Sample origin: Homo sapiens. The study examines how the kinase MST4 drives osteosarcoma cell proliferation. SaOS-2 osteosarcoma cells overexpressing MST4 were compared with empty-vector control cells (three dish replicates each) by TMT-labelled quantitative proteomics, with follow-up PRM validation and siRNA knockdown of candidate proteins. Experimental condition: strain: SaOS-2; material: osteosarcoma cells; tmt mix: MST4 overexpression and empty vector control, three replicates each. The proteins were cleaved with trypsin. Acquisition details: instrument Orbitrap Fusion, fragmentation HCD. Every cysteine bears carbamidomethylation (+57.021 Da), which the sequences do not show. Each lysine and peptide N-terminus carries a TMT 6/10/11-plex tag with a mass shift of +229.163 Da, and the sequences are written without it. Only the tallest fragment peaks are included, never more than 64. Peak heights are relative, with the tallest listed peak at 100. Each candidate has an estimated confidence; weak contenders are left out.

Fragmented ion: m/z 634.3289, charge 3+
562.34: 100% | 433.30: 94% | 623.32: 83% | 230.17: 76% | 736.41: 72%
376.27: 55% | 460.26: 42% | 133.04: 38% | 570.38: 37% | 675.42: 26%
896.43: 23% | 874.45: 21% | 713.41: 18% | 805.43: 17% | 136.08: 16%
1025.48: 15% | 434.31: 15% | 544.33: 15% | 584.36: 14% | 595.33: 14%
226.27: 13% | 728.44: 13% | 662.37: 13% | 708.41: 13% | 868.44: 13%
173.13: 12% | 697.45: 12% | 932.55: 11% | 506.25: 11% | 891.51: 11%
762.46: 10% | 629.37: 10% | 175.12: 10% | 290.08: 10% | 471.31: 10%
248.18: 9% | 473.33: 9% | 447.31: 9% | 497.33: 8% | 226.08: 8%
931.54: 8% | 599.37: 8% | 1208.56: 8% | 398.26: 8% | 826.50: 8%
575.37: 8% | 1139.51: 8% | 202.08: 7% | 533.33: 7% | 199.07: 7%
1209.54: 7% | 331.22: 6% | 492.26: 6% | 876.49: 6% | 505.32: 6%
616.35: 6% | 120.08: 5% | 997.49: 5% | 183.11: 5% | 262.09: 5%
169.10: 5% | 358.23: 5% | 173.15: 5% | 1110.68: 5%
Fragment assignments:
y1+ +K 376.27
y2+ +G 433.30
y3+ +E 562.34
y4+ +L 675.42
y6+ +NS 876.49
b1+ +T 331.22
b2+ +E 460.26
b3+ +Y 623.32
b4+ +L 736.41
b5+ +C 896.43
b6+ +E 1025.48
b7+ +N 1139.51
y3-H2O+ 544.33
a3+ 595.33
a4+ 708.41
a5+ 868.44
a6+ 997.49
internal-NS 202.08
internal-CE-CO 262.09
internal-CE 290.08
immonium C(cam) 133.04
immonium Y 136.08
tag ion 230.17
Peptide: TEYLCENSLEGK
Estimated probability: 99%
Modifications: only the fixed ones | Monoisotopic mass: 1899.9654 Da | Intensity explained: 64% | Bond coverage: 11 of 11 | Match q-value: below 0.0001 | Observed mass: 1899.965 Da | Residues the ladder does not order: none